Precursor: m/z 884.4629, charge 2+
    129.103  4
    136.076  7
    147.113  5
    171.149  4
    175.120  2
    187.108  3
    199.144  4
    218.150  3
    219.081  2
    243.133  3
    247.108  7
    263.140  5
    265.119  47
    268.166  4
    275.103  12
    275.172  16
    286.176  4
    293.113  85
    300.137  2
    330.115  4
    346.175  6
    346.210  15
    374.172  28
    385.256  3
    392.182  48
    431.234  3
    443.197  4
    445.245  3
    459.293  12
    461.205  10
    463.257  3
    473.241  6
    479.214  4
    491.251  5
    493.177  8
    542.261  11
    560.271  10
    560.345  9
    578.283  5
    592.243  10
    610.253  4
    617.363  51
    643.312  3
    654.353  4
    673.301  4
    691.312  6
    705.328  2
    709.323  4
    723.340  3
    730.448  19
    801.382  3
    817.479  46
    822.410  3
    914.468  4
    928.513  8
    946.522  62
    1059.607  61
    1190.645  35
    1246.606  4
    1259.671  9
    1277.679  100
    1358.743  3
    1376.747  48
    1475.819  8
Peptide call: EYVVSMLESLGTLAGAK [almost certain]
Intensity explained: 90%
Bond coverage: 15 of 16
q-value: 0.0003
Measured neutral mass: 1766.911 Da
Annotation: 1277.68: y13, 293.11: b2, 946.52: y10, 1059.61: y11, 617.36: y7, 392.18: b3, 1376.75: y14, 265.12: a2, 817.48: y9, 1190.65: y12, 374.17: b3-H2O, 730.45: y8, 275.17: y3, 346.21: y4, 459.29: y5, 275.10: b2-H2O, 461.21: int SMLE, 560.27: b5-H2O, 560.35: y6, 1259.67: y13-H2O, 928.51: y10-H2O, 1475.82: y15, 136.08: immonium Y, 473.24: b4-H2O, 691.31: b6-H2O, 491.25: b4, 263.14: int YV, 578.28: b5, 147.11: y1, 171.15: int VV-CO, 286.18: int VVS, 129.10: y1-H2O, 268.17: int VVS-H2O, 709.32: b6, 199.14: int VV, 187.11: int VS, 218.15: y2, 243.13: int LE, 431.23: int VSML, 463.26: a4, 822.41: b7, 1358.74: y14-H2O, 219.08: int SM

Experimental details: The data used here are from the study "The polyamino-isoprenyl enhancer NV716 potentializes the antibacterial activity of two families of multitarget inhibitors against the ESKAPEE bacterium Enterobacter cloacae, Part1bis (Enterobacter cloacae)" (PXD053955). Sample species: Enterobacter cloacae. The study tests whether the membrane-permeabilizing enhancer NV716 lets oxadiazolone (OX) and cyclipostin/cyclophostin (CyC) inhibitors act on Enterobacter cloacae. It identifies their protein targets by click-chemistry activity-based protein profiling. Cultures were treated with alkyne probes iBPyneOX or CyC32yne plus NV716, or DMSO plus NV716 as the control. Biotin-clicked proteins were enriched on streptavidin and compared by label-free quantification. The sample: strain: ATCC 23355; material: cell lysate; extract: streptavidin enrichment of click-labelled proteins. The peptides result from digestion with trypsin. The instrument in this experiment was Q Exactive Plus. The software merged each recognised isotope cluster into one peak at charge 1.